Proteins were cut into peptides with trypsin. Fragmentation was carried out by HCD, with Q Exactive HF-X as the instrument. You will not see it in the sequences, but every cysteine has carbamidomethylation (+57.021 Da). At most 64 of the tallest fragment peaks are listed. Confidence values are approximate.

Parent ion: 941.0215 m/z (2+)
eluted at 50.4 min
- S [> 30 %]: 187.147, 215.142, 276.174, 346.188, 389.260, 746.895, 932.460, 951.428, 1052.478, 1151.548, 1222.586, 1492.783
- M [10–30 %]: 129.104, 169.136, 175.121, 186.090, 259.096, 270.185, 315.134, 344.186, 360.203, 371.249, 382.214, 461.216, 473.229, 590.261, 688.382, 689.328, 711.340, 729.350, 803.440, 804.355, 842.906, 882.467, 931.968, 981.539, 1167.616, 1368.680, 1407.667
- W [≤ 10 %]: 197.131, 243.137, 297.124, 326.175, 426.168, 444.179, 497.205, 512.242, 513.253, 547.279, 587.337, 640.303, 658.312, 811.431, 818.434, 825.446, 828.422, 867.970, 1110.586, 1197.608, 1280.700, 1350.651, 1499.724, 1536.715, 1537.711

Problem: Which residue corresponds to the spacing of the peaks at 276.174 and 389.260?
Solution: Gap 113.086: leucine or isoleucine (L/I), residue mass 113.084.

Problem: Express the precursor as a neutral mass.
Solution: With 1.00728 as the proton mass, (m/z − 1.00728) × 2 = 1880.028 Da.

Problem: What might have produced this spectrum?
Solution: FKLPDIGEGIHEGEIVK - almost certain, 99%

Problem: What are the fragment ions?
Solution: 389.260: b3, 1492.783: y14, 746.895: y14(2+), 276.174: b2, 129.104: y1-H2O, 803.440: y15(2+), 371.249: b3-H2O, 1167.616: y11, 326.175: internal-LPD, 867.970: b16(2+), 1110.586: y10, 512.242: internal-PDIGE, 1280.700: y12, 818.434: b15(2+)
Another precursor seems to contribute: TLEEGQAVTFDVEDGNR, 2+, precursor 940.45. Ions: 175.121: y1, 215.142: b2, 344.186: b3, 346.188: y3, 461.216: y4, 473.229: b4, 590.261: y5, 658.312: b6, 689.328: y6, 729.350: b7, 804.355: y7, 828.422: b8, 951.428: y8, 1052.478: y9, 1151.548: y10, 1222.586: y11, 1350.651: y12, 1407.667: y13, 1536.715: y14